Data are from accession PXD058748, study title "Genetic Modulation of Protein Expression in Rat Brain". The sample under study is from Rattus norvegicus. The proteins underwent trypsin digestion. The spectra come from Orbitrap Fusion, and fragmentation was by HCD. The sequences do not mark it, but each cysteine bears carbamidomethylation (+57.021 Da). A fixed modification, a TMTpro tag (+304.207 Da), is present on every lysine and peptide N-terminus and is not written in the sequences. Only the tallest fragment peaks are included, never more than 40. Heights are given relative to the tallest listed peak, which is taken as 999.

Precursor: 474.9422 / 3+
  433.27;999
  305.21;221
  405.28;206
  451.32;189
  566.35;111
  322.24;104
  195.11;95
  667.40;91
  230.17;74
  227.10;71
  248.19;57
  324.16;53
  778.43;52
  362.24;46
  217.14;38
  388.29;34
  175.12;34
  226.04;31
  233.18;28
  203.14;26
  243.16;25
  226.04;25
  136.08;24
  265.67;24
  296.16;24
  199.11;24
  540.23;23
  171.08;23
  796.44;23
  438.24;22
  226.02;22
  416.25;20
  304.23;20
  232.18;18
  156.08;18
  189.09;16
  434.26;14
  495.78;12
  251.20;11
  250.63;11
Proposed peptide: QPPETDK 99%
Mods: only the fixed ones
Formula: C50[13C]14H105N11[15N]4O20
Precursor mass error: +2.5 ppm
Intensity explained: 74%
Bonds covered: 5 of 6
Protein: Protein LYRIC (Mtdh, Q9Z1W6)
Position in protein: 150-156
Organism: Rattus norvegicus
Peak assignments: 195.11 = internal PP, 199.11 = internal PE-CO, 227.10 = internal PE, 305.21 = cleaved tag, 324.16 = internal PPE, 405.28 = a1, 433.27 = b1, 438.24 = y5-H2O²⁺, 451.32 = y1, 495.78 = y6²⁺, 540.23 = internal PPETD, 566.35 = y2, 667.40 = y3, 778.43 = y4-H2O, 796.44 = y4